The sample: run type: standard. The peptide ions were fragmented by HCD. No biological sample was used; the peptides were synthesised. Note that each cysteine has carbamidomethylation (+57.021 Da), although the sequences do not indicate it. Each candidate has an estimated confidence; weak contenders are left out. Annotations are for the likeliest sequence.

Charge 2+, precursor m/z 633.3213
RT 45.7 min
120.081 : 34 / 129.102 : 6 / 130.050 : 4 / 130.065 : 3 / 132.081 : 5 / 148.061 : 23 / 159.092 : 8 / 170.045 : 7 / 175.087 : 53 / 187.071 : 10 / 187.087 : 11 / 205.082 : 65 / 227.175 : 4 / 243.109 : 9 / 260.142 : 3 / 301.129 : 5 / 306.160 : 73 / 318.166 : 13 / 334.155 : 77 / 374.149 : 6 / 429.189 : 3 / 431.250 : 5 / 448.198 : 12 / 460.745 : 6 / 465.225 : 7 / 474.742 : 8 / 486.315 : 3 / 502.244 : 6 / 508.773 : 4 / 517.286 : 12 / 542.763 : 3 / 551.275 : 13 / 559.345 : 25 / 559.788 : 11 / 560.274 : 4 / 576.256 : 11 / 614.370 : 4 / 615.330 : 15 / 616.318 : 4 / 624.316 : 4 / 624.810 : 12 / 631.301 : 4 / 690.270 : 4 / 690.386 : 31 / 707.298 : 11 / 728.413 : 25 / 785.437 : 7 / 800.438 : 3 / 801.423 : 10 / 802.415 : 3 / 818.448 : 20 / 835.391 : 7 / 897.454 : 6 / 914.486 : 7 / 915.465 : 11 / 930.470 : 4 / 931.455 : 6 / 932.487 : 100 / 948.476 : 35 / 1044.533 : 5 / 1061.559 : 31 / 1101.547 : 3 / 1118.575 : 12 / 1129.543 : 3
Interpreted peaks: y1 148.06; y2 205.08; y3 318.17; y4 431.25; y5 559.35; y6 690.39; y7 818.45; y8 932.49; b2 334.16; b3 448.20; b4 576.26; b5 707.30; b6 835.39; b7 948.48; b7^2 474.74; b8 1061.56; b9 1118.58; y1-H2O 130.05; y2-H2O 187.07; y7-H2O 800.44; y7-NH3 801.42; y8-NH3 915.47; b5-NH3 690.27; b7-H2O 930.47; b7-NH3 931.46; b8-NH3 1044.53; b9-NH3 1101.55; a2 306.16; p-H2O^2 624.32; p-NH3^2 624.81; int LL 227.18; int NQ 243.11; int MK 260.14; int WN 301.13; int NQM 374.15; int WNQ 429.19; int NQMK 502.24; F immonium 120.08; W immonium 159.09
Potential peptides:
1. FWNQMKLLGE: 0.99
Calculated monoisotopic mass: 1264.6274 Da; Precursor error: +0.5 ppm; Matched intensity: 76%; Measured neutral mass: 1264.628 Da; Order not fixed by the main ion series: F1-W2